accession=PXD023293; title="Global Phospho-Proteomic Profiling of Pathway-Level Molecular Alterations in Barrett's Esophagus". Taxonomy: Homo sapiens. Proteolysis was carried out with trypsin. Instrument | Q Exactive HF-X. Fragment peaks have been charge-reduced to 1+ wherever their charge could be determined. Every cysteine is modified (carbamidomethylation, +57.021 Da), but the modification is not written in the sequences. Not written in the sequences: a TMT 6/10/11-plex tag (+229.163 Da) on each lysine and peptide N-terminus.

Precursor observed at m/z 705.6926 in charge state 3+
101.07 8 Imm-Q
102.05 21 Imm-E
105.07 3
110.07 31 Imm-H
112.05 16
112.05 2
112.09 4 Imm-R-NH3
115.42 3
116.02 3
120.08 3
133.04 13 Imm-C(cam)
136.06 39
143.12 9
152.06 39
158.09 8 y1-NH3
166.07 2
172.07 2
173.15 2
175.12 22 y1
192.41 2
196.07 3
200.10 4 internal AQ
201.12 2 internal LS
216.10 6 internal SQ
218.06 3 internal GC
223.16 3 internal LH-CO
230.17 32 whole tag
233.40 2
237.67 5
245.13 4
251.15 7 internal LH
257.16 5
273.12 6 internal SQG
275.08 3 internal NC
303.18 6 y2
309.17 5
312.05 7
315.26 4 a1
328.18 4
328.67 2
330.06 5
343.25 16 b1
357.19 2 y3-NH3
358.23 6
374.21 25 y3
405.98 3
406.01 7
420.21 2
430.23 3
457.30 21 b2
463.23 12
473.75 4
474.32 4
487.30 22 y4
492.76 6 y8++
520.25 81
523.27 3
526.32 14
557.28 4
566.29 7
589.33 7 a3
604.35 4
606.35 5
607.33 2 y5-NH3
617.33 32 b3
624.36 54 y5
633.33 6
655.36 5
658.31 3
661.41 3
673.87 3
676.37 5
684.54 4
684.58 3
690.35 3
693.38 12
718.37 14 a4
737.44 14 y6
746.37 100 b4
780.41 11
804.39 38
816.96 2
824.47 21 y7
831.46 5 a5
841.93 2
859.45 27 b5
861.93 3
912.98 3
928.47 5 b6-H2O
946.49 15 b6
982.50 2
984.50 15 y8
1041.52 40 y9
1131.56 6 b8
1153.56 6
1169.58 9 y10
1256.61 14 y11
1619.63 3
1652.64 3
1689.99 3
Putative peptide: INCELSQGCSLHLAQR (confidence 99%)
PTMs: only the fixed ones | Elemental formula: C84[13C]4H148N27[15N]O28S2 | Intensity explained: 59% | Backbone bonds with an ion: 15 of 15 | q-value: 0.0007 | Protein: Sortilin-related receptor (SORL1, Q92673) | Protein's organism: Homo sapiens | Residues whose order the peaks leave open: none